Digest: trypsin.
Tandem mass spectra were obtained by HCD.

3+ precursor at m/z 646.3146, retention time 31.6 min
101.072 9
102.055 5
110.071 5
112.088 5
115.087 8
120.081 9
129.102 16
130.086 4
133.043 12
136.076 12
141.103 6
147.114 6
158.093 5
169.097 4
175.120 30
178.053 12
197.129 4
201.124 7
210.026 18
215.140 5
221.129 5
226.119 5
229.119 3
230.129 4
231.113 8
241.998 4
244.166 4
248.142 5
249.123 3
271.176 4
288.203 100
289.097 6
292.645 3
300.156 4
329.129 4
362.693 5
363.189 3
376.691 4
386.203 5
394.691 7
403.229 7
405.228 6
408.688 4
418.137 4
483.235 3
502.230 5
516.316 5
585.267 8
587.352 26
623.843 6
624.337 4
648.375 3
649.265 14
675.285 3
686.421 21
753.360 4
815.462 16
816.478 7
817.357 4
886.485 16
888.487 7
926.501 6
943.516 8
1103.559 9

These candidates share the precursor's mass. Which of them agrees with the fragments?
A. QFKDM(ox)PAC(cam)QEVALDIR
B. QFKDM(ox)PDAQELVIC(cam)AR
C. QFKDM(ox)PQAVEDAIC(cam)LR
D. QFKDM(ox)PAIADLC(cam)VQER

A, namely QFKDM(ox)PAC(cam)QEVALDIR.

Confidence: near certain
Ions assigned: 175.120 y(1) +R, 288.203 y(2) +I, 403.229 y(3) +D, 516.316 y(4) +L, 587.352 y(5) +A, 686.421 y(6) +V, 815.462 y(7) +E, 943.516 y(8) +Q, 1103.559 y(9) +C(cam), 158.093 y(1)-NH3, 271.176 y(2)-NH3, 386.203 y(3)-NH3, 926.501 y(8)-NH3, 502.230 b(4)-NH3, 649.265 b(5)-NH3, 817.357 b(7)-NH3, 408.688 b(7)-H2O 2+, 101.072 a(1), 248.142 a(2), 141.103 int PA-CO, 169.097 int PA, 201.124 int EV-CO, 229.119 int EV, 289.097 int C(cam)Q, 300.156 int EVA, 329.129 int PAC(cam), 418.137 int C(cam)QE, 102.055 imm. E, 112.088 imm. R-NH3, 120.081 imm. F, 133.043 imm. C(cam)